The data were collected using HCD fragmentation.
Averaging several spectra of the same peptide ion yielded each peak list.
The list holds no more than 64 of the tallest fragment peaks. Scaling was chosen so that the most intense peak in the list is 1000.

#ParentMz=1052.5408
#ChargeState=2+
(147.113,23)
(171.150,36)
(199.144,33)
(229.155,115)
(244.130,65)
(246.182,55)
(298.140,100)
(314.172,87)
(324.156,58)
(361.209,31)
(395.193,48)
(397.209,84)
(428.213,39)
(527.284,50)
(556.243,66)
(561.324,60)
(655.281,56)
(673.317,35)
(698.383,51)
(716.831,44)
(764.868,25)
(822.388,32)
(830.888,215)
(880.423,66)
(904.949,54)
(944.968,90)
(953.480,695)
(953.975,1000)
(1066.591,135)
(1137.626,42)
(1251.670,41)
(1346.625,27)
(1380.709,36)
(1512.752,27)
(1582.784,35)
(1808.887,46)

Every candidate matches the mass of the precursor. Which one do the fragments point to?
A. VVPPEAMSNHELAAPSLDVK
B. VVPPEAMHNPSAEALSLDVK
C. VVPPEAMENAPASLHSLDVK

The answer is C.

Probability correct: 0.99
Peak assignments: y1 147.113; a2 171.150; b2 199.144; y2-NH3 229.155; y2 246.182; internal-PEA 298.140; internal-PPE 324.156; y3 361.209; internal-PPEA 395.193; y5 561.324; internal-PPEAME 655.281; y6 698.383; y17²⁺ 904.949; y18-NH3²⁺ 944.968; y18²⁺ 953.480; y18²⁺ M+1 953.975; y10 1066.591; y11 1137.626; y12 1251.670; y13 1380.709; y15 1582.784; y17 1808.887